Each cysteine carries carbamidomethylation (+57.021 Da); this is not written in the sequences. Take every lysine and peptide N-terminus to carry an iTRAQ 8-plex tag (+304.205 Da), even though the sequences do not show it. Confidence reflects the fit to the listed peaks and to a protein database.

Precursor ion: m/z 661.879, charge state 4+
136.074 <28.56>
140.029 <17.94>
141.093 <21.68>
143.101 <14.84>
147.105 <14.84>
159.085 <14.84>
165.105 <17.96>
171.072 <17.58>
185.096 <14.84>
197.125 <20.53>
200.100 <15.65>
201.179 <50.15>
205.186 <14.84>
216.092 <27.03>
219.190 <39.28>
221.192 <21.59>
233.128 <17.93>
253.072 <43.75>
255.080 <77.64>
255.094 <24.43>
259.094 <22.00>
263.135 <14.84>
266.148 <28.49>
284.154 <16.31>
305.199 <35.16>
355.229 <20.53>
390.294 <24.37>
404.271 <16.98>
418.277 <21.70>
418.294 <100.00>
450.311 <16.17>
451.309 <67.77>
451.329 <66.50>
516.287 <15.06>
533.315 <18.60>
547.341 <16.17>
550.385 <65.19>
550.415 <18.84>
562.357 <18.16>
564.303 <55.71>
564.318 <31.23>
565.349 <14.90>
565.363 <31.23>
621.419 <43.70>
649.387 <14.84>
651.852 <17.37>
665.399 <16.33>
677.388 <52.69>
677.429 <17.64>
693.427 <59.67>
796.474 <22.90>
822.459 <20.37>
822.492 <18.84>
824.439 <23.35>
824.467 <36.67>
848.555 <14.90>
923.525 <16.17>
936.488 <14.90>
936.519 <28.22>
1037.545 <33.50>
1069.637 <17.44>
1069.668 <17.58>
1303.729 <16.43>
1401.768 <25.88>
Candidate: LFQENTPSVVYITNLAVK
Match confidence: confident, 99%
Mods: only the fixed ones; Elemental formula: C108[13C]14H198N28[15N]2O34; Share of listed intensity explained: 27%; Bonds covered: 9 of 17
Explained peaks: 136.074 = imm. Y | 390.294 = a1 | 418.294 = b1 | 550.385 = y2 | 565.363 = b2 | 621.419 = y3 | 693.427 = b3 | 822.459 = b4 | 848.555 = y5 | 936.519 = b5 | 1037.545 = b6 | 1401.768 = b10-H2O

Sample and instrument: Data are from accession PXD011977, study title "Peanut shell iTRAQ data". Organism(s): Arachis hypogaea. Recorded for this sample: run type: fraction series; material: shell; extract: high-pH reversed-phase peptide fraction; itraq channels: mixed treatment conditions. Peptides were produced with trypsin as the protease. Which instrument? TripleTOF 5600.